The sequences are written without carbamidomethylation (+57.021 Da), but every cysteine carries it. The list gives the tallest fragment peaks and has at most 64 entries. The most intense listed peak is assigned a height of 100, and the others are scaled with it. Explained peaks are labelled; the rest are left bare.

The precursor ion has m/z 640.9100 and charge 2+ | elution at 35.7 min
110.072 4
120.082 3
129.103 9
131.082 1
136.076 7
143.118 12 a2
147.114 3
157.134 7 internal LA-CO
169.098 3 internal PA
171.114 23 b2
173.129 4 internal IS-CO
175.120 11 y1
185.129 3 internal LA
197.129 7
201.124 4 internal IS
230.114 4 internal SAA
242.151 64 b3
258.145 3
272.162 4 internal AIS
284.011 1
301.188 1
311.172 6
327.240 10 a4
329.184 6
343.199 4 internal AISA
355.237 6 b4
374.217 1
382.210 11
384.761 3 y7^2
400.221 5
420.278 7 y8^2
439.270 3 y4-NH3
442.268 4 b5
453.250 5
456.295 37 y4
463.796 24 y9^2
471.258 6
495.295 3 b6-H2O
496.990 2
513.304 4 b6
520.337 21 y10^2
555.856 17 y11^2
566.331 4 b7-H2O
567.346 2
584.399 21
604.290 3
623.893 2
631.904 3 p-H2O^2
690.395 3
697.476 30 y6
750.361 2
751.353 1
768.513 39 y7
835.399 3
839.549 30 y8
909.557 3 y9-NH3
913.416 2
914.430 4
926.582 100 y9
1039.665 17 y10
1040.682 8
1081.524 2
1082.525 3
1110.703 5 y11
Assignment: GLAISAALKPALR
Match probability: 0.99
PTMs: none
Precursor mass error: +6.1 ppm
Matched intensity: 79%
Species: Homo sapiens
Order not fixed by the main ion series: G1-L2, L8-K9, P10-L12

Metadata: Sample: Homo sapiens. The data were collected using HCD fragmentation.